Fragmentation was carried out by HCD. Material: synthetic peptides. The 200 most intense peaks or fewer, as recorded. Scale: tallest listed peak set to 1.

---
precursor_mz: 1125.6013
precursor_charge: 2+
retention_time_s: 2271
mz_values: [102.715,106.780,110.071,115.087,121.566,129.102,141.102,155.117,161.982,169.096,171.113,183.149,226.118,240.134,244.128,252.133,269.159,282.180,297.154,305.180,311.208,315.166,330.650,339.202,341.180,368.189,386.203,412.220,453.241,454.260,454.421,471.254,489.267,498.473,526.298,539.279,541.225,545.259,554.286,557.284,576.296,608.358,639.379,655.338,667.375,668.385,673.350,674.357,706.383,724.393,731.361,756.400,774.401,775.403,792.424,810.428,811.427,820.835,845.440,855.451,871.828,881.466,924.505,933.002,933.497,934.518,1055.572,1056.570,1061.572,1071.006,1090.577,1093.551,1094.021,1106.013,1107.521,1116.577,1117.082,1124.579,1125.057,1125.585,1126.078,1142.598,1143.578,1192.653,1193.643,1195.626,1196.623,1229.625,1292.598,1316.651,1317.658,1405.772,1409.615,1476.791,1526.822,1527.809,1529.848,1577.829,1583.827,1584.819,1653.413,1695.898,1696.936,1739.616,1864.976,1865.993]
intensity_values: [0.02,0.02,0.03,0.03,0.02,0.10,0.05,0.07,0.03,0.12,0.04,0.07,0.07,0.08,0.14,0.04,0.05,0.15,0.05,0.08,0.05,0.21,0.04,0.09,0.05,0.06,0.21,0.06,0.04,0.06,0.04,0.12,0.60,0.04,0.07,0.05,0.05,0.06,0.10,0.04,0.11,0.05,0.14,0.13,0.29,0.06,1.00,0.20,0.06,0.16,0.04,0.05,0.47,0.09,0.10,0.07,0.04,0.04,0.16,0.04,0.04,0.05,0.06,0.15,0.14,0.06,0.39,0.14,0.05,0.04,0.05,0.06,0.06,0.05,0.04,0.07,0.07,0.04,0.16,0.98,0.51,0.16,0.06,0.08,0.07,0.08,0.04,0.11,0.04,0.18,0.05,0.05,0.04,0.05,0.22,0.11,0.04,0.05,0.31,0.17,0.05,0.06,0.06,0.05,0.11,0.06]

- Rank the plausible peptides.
  KDAAPALGPLSSSPLATPSPSGTK (prob. 99%)

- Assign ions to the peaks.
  {"129.10": "y1-H2O", "141.10": "internal AP-CO", "169.10": "internal AP", "171.11": "internal LG", "226.12": "b2-H2O", "240.13": "internal AAP", "244.13": "b2", "282.18": "internal PAL", "297.15": "b3-H2O", "305.18": "y3", "315.17": "b3", "339.20": "internal PALG", "368.19": "b4-H2O", "386.20": "b4", "471.25": "y5-H2O", "489.27": "y5", "526.30": "a6", "554.29": "b6", "576.30": "y6", "639.38": "a7", "655.34": "y7-H2O", "667.38": "b7", "673.35": "y7", "674.36": "y7 M+1", "706.38": "b8-H2O", "724.39": "b8", "756.40": "y8-H2O", "774.40": "y8", "775.40": "y8 M+1", "792.42": "y17++", "845.44": "y9", "881.47": "b19++", "924.51": "y20-NH3++", "933.00": "y20++", "933.50": "y20++ M+1", "934.52": "b10", "1055.57": "y11", "1056.57": "y11 M+1", "1061.57": "y23++", "1090.58": "b12-H2O", "1116.58": "precursor-H2O++", "1117.08": "precursor-H2O++ M+1", "1142.60": "y12", "1195.63": "b13", "1196.62": "b13 M+1", "1229.63": "y13", "1316.65": "y14", "1317.66": "y14 M+1", "1405.77": "b15", "1476.79": "b16", "1526.82": "y16", "1577.83": "b17", "1583.83": "y17", "1584.82": "y17 M+1", "1696.94": "y18", "1864.98": "y20", "1865.99": "y20 M+1"}

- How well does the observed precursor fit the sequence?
  The error is -1.0 ppm, given a calculated m/z of 1125.6024.

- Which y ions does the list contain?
  y3, y5, y6, y7, y8, y9, y11, y12, y13, y14, y16, y17, y18, y20 and y23.

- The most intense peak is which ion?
  m/z 673.350 is assigned as y7, that is, the last 7 residues (PSPSGTK), charge 1+.

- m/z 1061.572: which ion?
  m/z 1061.572 represents y23++, namely the last 23 residues (DAAPALGPLSSSPLATPSPSGTK), charge 2+.